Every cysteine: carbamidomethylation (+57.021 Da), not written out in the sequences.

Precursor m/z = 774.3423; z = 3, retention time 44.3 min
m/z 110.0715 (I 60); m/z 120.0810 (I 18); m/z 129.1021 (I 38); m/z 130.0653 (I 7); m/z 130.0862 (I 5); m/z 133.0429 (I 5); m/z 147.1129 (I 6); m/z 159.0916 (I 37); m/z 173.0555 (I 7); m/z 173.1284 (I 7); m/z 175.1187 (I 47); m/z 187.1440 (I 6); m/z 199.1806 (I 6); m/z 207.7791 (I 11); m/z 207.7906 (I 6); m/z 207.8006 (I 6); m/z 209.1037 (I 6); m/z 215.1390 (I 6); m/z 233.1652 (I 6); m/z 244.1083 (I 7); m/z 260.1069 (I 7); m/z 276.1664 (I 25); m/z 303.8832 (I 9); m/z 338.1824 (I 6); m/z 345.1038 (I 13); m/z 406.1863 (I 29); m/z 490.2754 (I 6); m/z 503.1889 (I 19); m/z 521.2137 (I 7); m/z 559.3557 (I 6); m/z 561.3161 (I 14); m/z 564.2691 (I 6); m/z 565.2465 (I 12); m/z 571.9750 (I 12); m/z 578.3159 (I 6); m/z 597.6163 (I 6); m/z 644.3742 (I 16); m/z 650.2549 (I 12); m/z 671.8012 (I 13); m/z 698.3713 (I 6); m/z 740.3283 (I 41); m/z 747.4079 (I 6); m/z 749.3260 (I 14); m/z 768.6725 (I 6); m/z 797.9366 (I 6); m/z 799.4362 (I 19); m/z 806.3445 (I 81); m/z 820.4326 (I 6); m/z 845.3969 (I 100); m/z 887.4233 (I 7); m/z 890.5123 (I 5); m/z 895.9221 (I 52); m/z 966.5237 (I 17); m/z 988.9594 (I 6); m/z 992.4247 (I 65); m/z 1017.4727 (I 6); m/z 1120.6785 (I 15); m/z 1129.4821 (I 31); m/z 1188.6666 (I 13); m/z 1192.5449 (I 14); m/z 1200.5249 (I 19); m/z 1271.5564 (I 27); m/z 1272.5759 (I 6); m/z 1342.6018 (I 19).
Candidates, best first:
- DGDGWTPLHAAAHWGVEDACR	99%
Error: -1.2 ppm; Bonds covered: 17 of 20; Source protein: Protein phosphatase 1 regulatory subunit 12C (PPP1R12C, Q9BZL4); Observed mass: 2320.005 Da
Fragment annotation:
845.3969: y15++
806.3445: y7
992.4247: y8
110.0715: imm(H)
895.9221: y16++
175.1187: y1
740.3283: y13++
159.0916: imm(W)
1129.4821: y9
406.1863: y3
1271.5564: y11
1200.5249: y10
1342.6018: y12
1192.5449: b12
749.3260: y6
561.3161: internal PLHAAA
671.8012: y12++
345.1038: b4
565.2465: y9++
650.2549: y5
173.0555: b2
244.1083: internal GW
521.2137: y4
768.6725: p-NH3+++
1017.4727: y18++
490.2754: internal PLHAA
209.1037: internal HA
988.9594: y17++
133.0429: imm(C(cam))

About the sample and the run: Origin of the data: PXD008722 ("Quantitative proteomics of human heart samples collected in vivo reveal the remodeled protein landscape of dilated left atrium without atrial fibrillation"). Organism: Homo sapiens. Conditions of this sample: material: right atrium biopsy; clinical group: mitral valve regurgitation; fraction: 6. The digestion used trypsin. Instrument and fragmentation method: Q Exactive, HCD.